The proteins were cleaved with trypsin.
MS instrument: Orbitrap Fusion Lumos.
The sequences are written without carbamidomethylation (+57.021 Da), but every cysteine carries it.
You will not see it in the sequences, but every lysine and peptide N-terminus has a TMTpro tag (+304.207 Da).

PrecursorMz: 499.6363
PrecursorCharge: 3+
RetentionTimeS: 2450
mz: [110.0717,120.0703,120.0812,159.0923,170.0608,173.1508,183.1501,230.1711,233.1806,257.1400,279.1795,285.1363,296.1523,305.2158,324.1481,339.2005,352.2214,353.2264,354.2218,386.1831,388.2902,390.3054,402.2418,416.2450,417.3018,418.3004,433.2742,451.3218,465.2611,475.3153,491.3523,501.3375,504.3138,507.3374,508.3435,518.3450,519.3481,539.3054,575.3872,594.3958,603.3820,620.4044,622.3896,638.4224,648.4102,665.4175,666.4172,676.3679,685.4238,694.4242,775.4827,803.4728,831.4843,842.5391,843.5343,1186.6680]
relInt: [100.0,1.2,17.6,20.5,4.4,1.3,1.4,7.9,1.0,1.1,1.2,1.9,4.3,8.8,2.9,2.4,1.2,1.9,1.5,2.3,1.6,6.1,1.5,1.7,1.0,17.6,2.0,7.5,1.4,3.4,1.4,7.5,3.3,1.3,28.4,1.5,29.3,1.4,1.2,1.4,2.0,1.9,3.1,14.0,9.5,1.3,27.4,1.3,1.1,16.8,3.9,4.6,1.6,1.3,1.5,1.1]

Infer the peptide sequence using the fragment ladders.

The precursor at m/z 499.6363 with charge 3+ has a neutral mass of 1495.887 Da.

We read the y series from the C-terminus, starting from water plus a proton (19.018):
y1 451.3218: +432.3040 = K(+304.21)
y2 508.3435: +57.0217 = G
y3 694.4242: +186.0807 = W
y4 831.4843: +137.0601 = H
Subtract the last y ion from the whole peptide (MH+): 665.41 = a gap of unknown composition

b series, read from the N-terminus, beginning at a proton (1.007):
b1 418.3004: +417.2931 = L/I with the terminal +304.21
b2 519.3481: +101.0477 = T
b3 666.4172: +147.0691 = F
b4 803.4728: +137.0556 = H
Remaining mass between the last b ion and MH+ - H2O: 675.41 = a gap of unknown composition

So the match is ITFHWGK, and its mass works out to 1495.880 Da. The masses do not tell L from I, so that choice is not read from the ladders.

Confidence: 99%
Assignments: 110.0717 immonium H, 519.3481 b2+, 508.3435 y2+, 666.4172 b3+, 159.0923 immonium W, 418.3004 b1+, 120.0812 immonium F, 694.4242 y3+, 638.4224 a3+, 648.4102 b3-H2O+, 305.2158 cleaved tag, 451.3218 y1+, 501.3375 b2-H2O+, 390.3054 a1+, 803.4728 b4+, 296.1523 int(HW-CO), 775.4827 a4+, 324.1481 int(HW), 339.2005 y3-NH3++, 386.1831 int(TFH), 285.1363 int(FH), 416.2450 y4++, 831.4843 y4+, 402.2418 b4++, 491.3523 a2+, 257.1400 int(FH-CO)